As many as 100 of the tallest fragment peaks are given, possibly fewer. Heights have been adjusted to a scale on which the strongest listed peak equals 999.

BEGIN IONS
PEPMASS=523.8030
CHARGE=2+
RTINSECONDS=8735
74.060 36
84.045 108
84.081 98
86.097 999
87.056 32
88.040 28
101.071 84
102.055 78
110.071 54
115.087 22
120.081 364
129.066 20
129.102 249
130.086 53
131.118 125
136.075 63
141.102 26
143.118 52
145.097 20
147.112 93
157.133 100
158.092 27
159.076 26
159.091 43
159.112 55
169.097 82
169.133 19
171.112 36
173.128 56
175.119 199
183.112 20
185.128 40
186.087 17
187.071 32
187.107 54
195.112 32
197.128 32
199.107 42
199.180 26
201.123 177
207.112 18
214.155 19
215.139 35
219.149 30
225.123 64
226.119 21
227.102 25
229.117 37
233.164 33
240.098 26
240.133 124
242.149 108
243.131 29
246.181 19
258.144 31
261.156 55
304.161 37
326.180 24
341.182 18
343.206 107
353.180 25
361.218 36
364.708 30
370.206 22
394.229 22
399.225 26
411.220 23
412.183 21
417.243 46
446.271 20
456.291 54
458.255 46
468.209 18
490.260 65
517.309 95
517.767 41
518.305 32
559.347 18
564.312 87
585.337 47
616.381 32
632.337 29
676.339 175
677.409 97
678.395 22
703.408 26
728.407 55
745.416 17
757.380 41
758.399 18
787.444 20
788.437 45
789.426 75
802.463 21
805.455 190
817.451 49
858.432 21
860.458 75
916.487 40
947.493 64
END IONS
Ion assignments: 175.12 y(1) +R | 304.16 y(2) +E | 417.24 y(3) +L | 564.31 y(4) +F | 805.46 y(6) +QL | 242.15 b(2) +LQ | 370.21 b(3) +Q | 158.09 y(1)-NH3 | 787.44 y(6)-H2O | 394.23 y(6)-H2O(2+) | 916.49 y(7)-NH3 | 458.26 y(7)-H2O(2+) | 225.12 b(2)-NH3 | 353.18 b(3)-NH3 | 214.16 a(2) | 84.05 immonium E-H2O | 86.10 immonium L/I | 101.07 immonium Q | 102.06 immonium E | 120.08 immonium F
Top candidate: LQQLFLER
Certainty: confident
Calculated mass: 1045.5920 Da
Precursor mass error: -0.6 ppm
Species: Danio rerio
Measured neutral mass: 1045.591 Da
Residues whose order the peaks leave open: L1-Q2
Further peaks fit a co-eluting peptide: VSALWESVR/2 at m/z 523.79, with 187.11 b(2) | 258.14 b(3) | 361.22 y(3) | 490.26 y(4) | 676.34 y(5) | 789.43 y(6) | 860.46 y(7) | 947.49 y(8)

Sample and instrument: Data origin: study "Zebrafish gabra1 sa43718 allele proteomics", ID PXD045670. The sample under study is from Danio rerio. Sample details: material: whole brain homogenate. The protease used was trypsin. These spectra were measured on Q Exactive.